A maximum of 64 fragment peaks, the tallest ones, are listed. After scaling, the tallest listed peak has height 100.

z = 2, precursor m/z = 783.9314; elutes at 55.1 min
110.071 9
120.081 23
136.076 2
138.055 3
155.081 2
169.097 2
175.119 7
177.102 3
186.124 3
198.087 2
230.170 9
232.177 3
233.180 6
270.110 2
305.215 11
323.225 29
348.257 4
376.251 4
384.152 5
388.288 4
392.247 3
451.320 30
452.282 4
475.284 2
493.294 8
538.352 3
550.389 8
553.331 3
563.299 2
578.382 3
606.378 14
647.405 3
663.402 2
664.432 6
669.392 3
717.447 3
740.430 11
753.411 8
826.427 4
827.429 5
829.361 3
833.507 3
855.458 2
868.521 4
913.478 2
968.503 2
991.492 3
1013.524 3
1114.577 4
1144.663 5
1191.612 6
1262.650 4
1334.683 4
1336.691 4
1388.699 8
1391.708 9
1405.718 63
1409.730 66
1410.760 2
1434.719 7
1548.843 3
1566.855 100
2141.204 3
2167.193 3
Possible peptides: {"(+304.21)-FTTGDAMSK(+304.21) as its M+1 isotope": "fairly high, 90%"}
Mods: a TMTpro tag on the N-terminus and a TMTpro tag on K9 | Elemental formula: C56[13C]14H114N12[15N]4O21S | Share of listed intensity explained: 18% | Observed mass: 1565.848 Da (M+1 peak) | Order taken from the database: T3-G4
Fragment assignments:
- y1, 451.320
- F immonium, 120.081
- y4, 740.430
- tag ion, 305.215
- b5 iso1, 827.429
- b5, 826.427
- b1, 452.282
- y8, 1114.577
- y3, 669.392
- y2, 538.352
- b2, 553.331
- y7, 1013.524
- y5, 855.458

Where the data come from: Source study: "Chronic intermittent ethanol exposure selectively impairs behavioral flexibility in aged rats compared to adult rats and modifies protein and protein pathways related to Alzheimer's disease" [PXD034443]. Species: Rattus norvegicus. Recorded for this sample: material: hippocampus; time: aged (70 weeks old at start); tmt mix: ethanol gavage and water gavage rats; fraction: 8. The proteins had been digested by trypsin. Run on Q Exactive HF.